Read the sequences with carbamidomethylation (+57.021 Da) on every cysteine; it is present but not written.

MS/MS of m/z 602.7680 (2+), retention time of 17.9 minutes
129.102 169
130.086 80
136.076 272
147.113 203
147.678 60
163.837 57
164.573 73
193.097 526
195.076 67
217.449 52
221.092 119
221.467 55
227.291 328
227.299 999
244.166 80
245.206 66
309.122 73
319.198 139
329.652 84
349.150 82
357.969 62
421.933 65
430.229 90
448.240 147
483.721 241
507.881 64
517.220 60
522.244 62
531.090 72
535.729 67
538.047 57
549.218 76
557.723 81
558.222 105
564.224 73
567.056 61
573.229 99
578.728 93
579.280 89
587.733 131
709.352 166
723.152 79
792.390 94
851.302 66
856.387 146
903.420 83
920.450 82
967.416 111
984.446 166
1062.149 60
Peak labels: [(147.113, "y1"), (319.198, "y3"), (448.240, "y4"), (709.352, "y6"), (856.387, "y7"), (984.446, "y8"), (221.092, "b2"), (349.150, "b3"), (129.102, "y1-H2O"), (130.086, "y1-NH3"), (430.229, "y4-H2O"), (792.390, "y7-CH4SO"), (920.450, "y8-CH4SO"), (967.416, "y8-NH3"), (483.721, "y8-H2O²⁺"), (193.097, "a2"), (136.076, "immonium Y")]
Top candidate: GYQM(+15.99)NFETAK
ID confidence: firm, 99%
Next best: nothing close
Molecular formula: C52H77N13O18S | Monoisotopic mass: 1203.5230 Da | Precursor error: -1.3 ppm | Matched intensity: 44% | Protein: Non-selective voltage-gated ion channel VDAC1 (VDAC1, P21796) | Neutral mass: 1203.521 Da

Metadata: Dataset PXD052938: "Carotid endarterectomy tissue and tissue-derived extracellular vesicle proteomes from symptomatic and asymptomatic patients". Organism of origin: Homo sapiens. The peptides come from proteins digested with trypsin. The spectra come from Orbitrap Exploris 480, and fragmentation was by HCD.